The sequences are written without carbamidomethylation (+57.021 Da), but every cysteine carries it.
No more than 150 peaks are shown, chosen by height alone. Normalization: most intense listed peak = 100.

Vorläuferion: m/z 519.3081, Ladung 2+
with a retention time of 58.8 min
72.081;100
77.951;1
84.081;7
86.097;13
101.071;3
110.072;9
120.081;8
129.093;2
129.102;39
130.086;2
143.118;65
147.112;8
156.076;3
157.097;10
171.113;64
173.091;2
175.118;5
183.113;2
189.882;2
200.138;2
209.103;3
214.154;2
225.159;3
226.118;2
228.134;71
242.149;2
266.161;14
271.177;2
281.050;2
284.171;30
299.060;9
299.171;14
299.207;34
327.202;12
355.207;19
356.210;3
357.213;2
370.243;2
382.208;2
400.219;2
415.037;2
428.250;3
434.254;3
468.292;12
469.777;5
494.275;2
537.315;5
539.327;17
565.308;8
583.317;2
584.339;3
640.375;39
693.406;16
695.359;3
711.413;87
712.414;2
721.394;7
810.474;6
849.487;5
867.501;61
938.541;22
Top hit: VAGVATALAHK
Confidence: secure
Modifications: none
Elemental formula: C46H80N14O13
Monoisotopic mass: 1036.6029 Da
Mass error: -1.2 ppm
Bond coverage: 10 of 10
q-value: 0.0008
Interpreted peaks:
m/z 147.112: y_1
m/z 284.171: y_2
m/z 355.207: y_3
m/z 468.292: y_4
m/z 539.327: y_5
m/z 640.375: y_6
m/z 711.413: y_7
m/z 810.474: y_8
m/z 867.501: y_9
m/z 434.254: y_9++
m/z 938.541: y_10
m/z 469.777: y_10++
m/z 171.113: b_2
m/z 228.134: b_3
m/z 327.202: b_4
m/z 129.102: y_1-H2O
m/z 130.086: y_1-NH3
m/z 266.161: y_2-H2O
m/z 693.406: y_7-H2O
m/z 849.487: y_9-H2O
m/z 143.118: a_2
m/z 200.138: a_3
m/z 299.207: a_4
m/z 157.097: int(GV)
m/z 173.091: int(AT)
m/z 209.103: int(AH)
m/z 299.171: int(AGVA)
m/z 357.213: int(ATAL)
m/z 72.081: imm. V
m/z 84.081: imm. K-NH3
m/z 86.097: imm. L/I
m/z 110.072: imm. H
m/z 356.210: y_3 iso1
m/z 712.414: y_7 iso1

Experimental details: The digestion used trypsin. For these measurements the instrument was Q Exactive Plus.